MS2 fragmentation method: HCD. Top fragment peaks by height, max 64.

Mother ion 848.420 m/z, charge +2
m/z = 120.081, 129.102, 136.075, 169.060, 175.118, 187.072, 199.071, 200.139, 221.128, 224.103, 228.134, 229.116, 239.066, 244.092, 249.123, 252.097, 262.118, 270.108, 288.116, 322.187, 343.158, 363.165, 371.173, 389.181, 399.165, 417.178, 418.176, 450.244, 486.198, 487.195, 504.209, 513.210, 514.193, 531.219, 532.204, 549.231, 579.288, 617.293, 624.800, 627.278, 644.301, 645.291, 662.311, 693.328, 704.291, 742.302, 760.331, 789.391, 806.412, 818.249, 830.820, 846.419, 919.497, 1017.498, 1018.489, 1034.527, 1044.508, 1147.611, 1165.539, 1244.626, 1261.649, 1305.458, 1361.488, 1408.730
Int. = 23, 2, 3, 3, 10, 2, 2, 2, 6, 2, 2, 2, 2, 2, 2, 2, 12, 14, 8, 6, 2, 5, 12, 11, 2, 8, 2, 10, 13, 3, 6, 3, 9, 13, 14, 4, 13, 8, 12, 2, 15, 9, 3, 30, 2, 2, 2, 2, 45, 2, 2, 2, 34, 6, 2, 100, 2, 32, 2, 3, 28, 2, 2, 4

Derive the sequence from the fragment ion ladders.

The precursor m/z of 848.420 at charge 2+ translates to a neutral mass of 1694.825 Da.

From the C-terminus, the y series, with water plus one proton (19.018) as its origin:
y1 175.118: +156.100 = R
y2 322.187: +147.069 = F
y3 450.244: +128.057 = Q
y4 579.288: +129.044 = E
y5 693.328: +114.040 = N
y6 806.412: +113.084 = L/I
y7 919.497: +113.085 = L/I
y8 1034.527: +115.030 = D
y9 1147.611: +113.084 = L/I
y10 1261.649: +114.038 = N
y11 1408.730: +147.081 = F
Remaining mass between the last y ion and MH+: 287.10 = an open gap

Beginning at a proton (1.007), read the b ions from the N-terminus:
b 187.072: +186.065 = a gap consistent with W, or A + D, or E + G
b 288.116: +101.044 = T
b 549.231: +261.115 = a gap consistent with F + N
b 662.311: +113.080 = L/I

What the steps support is [186.065]TFNLDLLNEQFR; they leave the rest open. L = Leu or Ile.

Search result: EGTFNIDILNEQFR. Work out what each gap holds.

Gap 186.065 -> EG (186.064)
Peptide mass: 1694.826 Da (calculated).

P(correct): 99%
Interpreted peaks: y1 +R (175.118), y2 +F (322.187), y3 +Q (450.244), y4 +E (579.288), y5 +N (693.328), y6 +L (806.412), y7 +I (919.497), y8 +D (1034.527), y9 +I (1147.611), y10 +N (1261.649), y11 +F (1408.730), b2 +EG (187.072), b3 +T (288.116), b5 +FN (549.231), b6 +I (662.311), y6-NH3 (789.391), y8-NH3 (1017.498), y10-NH3 (1244.626), b2-H2O (169.060), b3-H2O (270.108), b4-H2O (417.178), b5-H2O (531.219), b5-NH3 (532.204), b6-H2O (644.301), b6-NH3 (645.291), int(NI-CO) (200.139), int(TF-CO) (221.128), int(NI) (228.134), int(ID) (229.116), int(NE) (244.092), int(TF) (249.123), int(FN) (262.118), int(NID) (343.158), int(TFN) (363.165), immonium F (120.081)